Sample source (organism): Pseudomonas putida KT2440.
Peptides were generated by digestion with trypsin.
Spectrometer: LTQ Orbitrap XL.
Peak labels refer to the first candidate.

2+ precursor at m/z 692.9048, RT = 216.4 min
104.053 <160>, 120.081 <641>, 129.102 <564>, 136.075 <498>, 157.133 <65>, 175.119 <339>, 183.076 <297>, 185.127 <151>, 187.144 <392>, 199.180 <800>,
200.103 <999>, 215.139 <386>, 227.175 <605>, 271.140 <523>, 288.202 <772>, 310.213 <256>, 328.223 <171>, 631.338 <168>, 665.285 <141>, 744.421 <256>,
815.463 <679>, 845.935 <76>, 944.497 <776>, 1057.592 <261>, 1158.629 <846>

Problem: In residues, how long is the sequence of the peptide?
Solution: Peptide length = 12 residues.

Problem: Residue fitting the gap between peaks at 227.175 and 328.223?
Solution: The gap comes to 101.048. The residue that fits is threonine (T), residue mass 101.048.

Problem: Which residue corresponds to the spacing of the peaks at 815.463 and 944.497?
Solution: The residue matching the gap of 129.034 is glutamate (E), residue mass 129.043.

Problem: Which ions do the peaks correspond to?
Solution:
int AI-CO 157.13
y1 175.12
int AI 185.13
int LT-CO 187.14
a2 199.18
int LT 215.14
b2 227.18
y2 288.20
b3-H2O 310.21
b3 328.22
y5 631.34
y6 744.42
y7 815.46
y8 944.50
y9 1057.59
y10 1158.63

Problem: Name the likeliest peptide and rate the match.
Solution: ILTLEAIDLDLR
Est. probability: 0.99